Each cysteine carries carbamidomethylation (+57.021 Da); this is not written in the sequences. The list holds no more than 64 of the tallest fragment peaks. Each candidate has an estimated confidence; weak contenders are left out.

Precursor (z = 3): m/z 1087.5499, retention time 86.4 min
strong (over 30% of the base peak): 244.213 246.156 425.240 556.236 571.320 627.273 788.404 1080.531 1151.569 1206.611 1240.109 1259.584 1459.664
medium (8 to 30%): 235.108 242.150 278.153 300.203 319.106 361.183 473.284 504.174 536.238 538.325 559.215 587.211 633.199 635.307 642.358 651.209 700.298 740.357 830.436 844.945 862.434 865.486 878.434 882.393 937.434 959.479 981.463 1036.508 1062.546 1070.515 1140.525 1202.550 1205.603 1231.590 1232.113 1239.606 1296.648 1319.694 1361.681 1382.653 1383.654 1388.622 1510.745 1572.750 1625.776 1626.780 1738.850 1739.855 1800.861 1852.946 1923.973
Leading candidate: HDKSDAIDVVAPLVDIIAEGDQESTAPIDAR [very high]
Elemental formula: C139H226N38O52
Calculated mass: 3259.6208 Da
Precursor error: +2.2 ppm
Protein's organism: Entamoeba histolytica
Order not fixed by the main ion series: H1-D8, P12-V14, G20-Q22, S24-T25, P27-I28, A30-R31
Marked peaks: 246.156 (y2) | 361.183 (y3) | 425.240 (internal PLVD) | 538.325 (internal PLVDI) | 571.320 (y5) | 642.358 (y6) | 788.404 (b15++) | 830.436 (y8) | 844.945 (b16++) | 882.393 (b8) | 959.479 (y9) | 981.463 (b9) | 1070.515 (y10-NH3) | 1080.531 (b10) | 1151.569 (b11) | 1231.590 (b12-NH3) | 1259.584 (y12) | 1388.622 (y13) | 1459.664 (y14) | 1572.750 (y15) | 1800.861 (y17)

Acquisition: The sample under study is from Entamoeba histolytica HM-1:IMSS. DSP crosslinking, anti-HA agarose immunoprecipitation, HA-peptide elution; SP3 cleanup, reduction/alkylation, on-bead trypsin digestion; nanoLC C18 reverse-phase, Orbitrap Fusion Lumos DDA with HCD; Mascot/Scaffold search. Sample details: strain: HM-1:IMSS; material: trophozoites; genotype: empty vector (pEhEx-HA mock); treatment: DSP crosslinking; medium: BIS medium; extract: anti-HA co-immunoprecipitation eluate. The digest was prepared with trypsin. Instrument of acquisition: Orbitrap Fusion Lumos.